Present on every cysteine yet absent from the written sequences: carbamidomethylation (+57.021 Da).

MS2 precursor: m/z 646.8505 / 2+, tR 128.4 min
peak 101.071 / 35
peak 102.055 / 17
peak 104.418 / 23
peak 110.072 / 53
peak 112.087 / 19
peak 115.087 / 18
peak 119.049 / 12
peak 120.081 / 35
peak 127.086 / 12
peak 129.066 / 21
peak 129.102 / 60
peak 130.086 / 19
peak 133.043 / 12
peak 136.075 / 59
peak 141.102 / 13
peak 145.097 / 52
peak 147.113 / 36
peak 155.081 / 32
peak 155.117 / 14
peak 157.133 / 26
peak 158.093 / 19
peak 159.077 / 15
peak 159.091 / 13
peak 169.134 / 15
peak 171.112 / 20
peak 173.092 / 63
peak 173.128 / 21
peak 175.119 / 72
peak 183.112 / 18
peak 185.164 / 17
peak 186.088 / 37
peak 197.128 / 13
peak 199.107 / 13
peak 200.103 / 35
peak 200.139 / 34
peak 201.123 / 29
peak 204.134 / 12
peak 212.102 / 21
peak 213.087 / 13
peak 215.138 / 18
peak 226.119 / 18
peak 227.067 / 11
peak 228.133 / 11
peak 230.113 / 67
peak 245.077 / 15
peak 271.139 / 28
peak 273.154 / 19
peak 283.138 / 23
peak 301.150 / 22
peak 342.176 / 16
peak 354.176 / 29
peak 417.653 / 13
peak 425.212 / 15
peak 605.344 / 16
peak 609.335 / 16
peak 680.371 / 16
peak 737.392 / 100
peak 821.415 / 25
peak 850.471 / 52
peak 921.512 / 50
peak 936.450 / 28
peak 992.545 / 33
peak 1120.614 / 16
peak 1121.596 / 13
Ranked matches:
  TAGAAALGASYLAR (0.99)
Modifications: none
Monoisotopic mass: 1291.6884 Da
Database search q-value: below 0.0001
Precursor neutral mass: 1291.686 Da
Order not shown by the fragments: T1-A2, S10-A13
Peaks accounted for: {"internal-AG-CO": 101.071, "imm R-NH3": 112.087, "internal-AG": 129.066, "imm Y": 136.075, "a2": 145.097, "b2-H2O": 155.081, "y1-NH3": 158.093, "internal-AS": 159.077, "internal-LG": 171.112, "b2": 173.092, "y1": 175.119, "internal-AGA": 200.103, "b3-H2O": 212.102, "b3": 230.113, "internal-AGAA": 271.139, "a4": 273.154, "b4-H2O": 283.138, "b4": 301.150, "b5-H2O": 354.176, "b6-H2O": 425.212, "y5": 609.335, "y6": 680.371, "y7": 737.392, "y8": 850.471, "y9": 921.512, "y10": 992.545, "y12": 1120.614}

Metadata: The sample is from Bordetella bronchiseptica. Sample details: material: cells; medium: Stainer-Scholte medium. Proteins were proteolysed with trypsin. MS instrument: Q Exactive.